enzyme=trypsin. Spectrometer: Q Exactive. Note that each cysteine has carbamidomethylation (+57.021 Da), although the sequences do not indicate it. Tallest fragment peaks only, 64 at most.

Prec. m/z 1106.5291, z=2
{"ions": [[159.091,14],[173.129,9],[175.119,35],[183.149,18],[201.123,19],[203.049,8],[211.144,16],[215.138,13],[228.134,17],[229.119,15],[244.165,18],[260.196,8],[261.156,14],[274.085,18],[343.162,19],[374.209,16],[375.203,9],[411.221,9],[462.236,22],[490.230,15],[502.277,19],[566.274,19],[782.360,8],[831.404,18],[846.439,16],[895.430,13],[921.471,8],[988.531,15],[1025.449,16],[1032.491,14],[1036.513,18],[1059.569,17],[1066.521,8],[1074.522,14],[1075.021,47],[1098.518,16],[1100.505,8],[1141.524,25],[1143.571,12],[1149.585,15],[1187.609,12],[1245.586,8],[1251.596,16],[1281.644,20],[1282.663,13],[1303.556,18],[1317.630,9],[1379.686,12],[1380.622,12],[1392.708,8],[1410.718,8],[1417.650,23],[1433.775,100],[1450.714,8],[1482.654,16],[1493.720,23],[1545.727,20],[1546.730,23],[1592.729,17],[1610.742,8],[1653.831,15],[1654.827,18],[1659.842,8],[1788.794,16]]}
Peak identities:
y1 +R	175.119
y4 +PFM[Oxidation]	566.274
y10	1251.596
b3 +GGL	228.134
b4 +D	343.162
b5 +F	490.230
b8 +LKD	846.439
b12	1317.630
y4-CH4SO	502.277
y13-CH4SO	1545.727
a5	462.236
precursor-CH4SO++	1074.522
y13-CH4SO 13C	1546.730
What it could be:
#1 GGLDFLKDDENINSQPFM[Oxidation]R | 0.30
#2 GGLDFLKDDENINSQP[Oxidation]FMR | 0.05
Localization is not certain.
Precursor neutral mass: 2211.044 Da